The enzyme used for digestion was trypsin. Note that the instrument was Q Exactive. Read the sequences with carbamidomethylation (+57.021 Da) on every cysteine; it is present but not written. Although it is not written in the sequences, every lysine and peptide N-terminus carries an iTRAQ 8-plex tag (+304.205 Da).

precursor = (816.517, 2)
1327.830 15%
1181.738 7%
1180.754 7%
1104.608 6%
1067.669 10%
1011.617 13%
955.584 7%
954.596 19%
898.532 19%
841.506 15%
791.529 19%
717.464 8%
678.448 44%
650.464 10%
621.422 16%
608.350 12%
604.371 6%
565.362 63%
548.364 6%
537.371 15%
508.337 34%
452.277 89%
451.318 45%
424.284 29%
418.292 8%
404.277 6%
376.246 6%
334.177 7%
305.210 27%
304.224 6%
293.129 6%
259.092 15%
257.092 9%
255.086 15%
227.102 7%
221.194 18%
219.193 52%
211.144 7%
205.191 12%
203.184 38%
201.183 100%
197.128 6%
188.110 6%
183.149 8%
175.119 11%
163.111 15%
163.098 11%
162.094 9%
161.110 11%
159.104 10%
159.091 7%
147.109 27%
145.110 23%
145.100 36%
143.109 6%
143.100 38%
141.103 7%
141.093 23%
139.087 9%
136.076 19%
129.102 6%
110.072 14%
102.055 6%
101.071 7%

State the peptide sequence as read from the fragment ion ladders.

The precursor's neutral mass is 1631.019 Da, given m/z 816.517 and charge 2+.

Beginning at water plus a proton (19.018), read the y ions from the C-terminus:
y1 451.318: +432.300 = K(+304.21)
y2 508.337: +57.019 = G
y3 621.422: +113.085 = L/I
y5 791.529: +170.107 = a gap consistent with A + V, or G + L/I
y6 954.596: +163.067 = Y
y7 1067.669: +113.073 = L/I
y8 1180.754: +113.085 = L/I
How far from the last y ion to MH+? 451.27 = F with the terminal +304.21

We read the b series from the N-terminus, starting from a proton (1.007):
b1 452.277: +451.270 = F with the terminal +304.21
b2 565.362: +113.085 = L/I
b3 678.448: +113.086 = L/I
b4 841.506: +163.058 = Y
b5 898.532: +57.026 = G
b6 1011.617: +113.085 = L/I
b8 1181.738: +170.121 = a gap consistent with A + V, or G + L/I
From the last b ion to the whole peptide (MH+, less water): 432.28 = K(+304.21)

The matched peptide reads FLLYGLLGK and has a calculated mass of 1631.027 Da. These steps cannot tell L from I.

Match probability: 99%
Peak annotations: [(136.08, "imm. Y"), (305.21, "intact tag"), (334.18, "LYG internal"), (424.28, "a1"), (451.32, "y1"), (452.28, "b1"), (508.34, "y2"), (537.37, "a2"), (565.36, "b2"), (621.42, "y3"), (650.46, "a3"), (678.45, "b3"), (791.53, "y5"), (841.51, "b4"), (898.53, "b5"), (954.60, "y6"), (1011.62, "b6"), (1067.67, "y7"), (1180.75, "y8"), (1181.74, "b8")]